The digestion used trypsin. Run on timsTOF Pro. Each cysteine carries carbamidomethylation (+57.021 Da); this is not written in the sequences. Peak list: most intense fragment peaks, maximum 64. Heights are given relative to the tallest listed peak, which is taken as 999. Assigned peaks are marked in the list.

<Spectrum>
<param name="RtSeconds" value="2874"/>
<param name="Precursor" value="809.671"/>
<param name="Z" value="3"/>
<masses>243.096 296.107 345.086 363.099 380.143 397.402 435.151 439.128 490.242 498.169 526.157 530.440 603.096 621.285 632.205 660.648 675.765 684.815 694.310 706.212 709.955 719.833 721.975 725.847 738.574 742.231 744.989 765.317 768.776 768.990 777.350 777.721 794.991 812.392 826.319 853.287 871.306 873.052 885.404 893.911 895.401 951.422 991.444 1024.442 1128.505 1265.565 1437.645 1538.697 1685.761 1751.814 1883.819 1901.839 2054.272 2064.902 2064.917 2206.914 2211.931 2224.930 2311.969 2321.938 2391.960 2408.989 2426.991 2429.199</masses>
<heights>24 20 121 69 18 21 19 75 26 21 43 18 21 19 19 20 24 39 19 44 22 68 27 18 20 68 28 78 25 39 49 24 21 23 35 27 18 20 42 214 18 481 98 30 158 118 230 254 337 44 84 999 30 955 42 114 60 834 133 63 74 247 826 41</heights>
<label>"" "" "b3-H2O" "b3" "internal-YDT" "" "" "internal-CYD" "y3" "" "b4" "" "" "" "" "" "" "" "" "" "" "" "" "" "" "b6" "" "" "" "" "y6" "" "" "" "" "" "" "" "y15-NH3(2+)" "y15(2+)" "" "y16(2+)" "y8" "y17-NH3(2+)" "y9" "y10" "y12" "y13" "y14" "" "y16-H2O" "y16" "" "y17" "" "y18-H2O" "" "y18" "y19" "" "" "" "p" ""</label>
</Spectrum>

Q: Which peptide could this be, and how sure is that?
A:
- DSCYDTFTATHHDVGTEWER (0.99)

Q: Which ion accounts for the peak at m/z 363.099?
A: The annotation at m/z 363.099 is b3, which stands for the first 3 residues (DSC), charge 1+.